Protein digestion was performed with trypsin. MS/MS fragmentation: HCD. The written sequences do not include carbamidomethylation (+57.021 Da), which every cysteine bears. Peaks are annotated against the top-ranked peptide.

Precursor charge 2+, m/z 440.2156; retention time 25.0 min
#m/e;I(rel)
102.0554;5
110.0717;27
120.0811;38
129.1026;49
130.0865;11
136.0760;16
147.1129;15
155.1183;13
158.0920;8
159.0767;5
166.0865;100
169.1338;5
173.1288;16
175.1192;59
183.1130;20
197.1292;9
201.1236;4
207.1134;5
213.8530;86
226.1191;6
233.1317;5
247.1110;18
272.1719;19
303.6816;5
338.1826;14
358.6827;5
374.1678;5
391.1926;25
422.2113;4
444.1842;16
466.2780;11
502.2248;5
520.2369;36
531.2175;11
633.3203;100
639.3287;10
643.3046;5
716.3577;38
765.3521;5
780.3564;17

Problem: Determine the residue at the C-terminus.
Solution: R (arginine).

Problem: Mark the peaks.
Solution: y1+ (175.1192), y3+ (391.1926), y4+ (520.2369), y5+ (633.3203), y6+ (780.3564), b2+ (247.1110), y1-NH3+ (158.0920), y3-NH3+ (374.1678), y4-H2O+ (502.2248), y6-CH4SO+ (716.3577), b2-CH4SO+ (183.1130), imm(E) (102.0554)

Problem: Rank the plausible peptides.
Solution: VM(+15.99)LESER, very high

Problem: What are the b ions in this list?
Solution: b2.

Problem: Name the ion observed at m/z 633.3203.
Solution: Identity of m/z 633.3203: y5+ - the last 5 residues (LESER), charge 1+.

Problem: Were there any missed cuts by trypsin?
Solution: The peptide contains none.